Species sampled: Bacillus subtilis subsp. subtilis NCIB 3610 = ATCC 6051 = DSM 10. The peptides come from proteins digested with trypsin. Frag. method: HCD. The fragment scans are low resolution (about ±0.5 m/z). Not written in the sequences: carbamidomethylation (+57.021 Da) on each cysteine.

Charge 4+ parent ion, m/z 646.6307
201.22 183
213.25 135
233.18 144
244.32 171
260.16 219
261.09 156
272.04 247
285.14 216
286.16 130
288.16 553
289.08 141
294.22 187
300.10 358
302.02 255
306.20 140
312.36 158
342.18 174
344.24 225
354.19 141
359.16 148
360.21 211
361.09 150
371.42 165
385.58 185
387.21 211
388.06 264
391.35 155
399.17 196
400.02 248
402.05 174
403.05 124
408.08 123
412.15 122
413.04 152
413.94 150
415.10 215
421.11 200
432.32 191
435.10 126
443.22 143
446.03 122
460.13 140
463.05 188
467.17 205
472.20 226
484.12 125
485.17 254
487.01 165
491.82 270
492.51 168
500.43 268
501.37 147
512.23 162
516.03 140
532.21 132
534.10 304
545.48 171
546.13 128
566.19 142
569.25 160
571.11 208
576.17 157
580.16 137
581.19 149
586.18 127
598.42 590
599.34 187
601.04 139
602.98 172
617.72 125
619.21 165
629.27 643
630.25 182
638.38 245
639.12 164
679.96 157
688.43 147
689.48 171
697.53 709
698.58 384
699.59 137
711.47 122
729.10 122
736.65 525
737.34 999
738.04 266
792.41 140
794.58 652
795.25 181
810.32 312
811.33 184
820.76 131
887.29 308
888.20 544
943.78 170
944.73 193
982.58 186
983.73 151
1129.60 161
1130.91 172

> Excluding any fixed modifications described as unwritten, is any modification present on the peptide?
No, none.

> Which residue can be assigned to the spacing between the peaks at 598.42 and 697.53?
The observed gap, 99.11, agrees with the residue mass of valine (V), 99.07.

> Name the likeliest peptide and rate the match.
GKLADLVLWDPVFFGVKPELVLK
Match probability: 99%

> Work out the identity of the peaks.
737.34 (y13++), 697.53 (b7), 794.58 (y14++), 598.42 (b6), 300.10 (b6++), 810.32 (b8), 887.29 (y15++), 485.17 (b5), 472.20 (y4), 260.16 (y2), 599.34 (b6 isotope), 982.58 (y9), 811.33 (b8 isotope), 639.12 (y11++), 1129.60 (y10), 359.16 (y3), 688.43 (y12++)

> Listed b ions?
b5, b6, b7 and b8.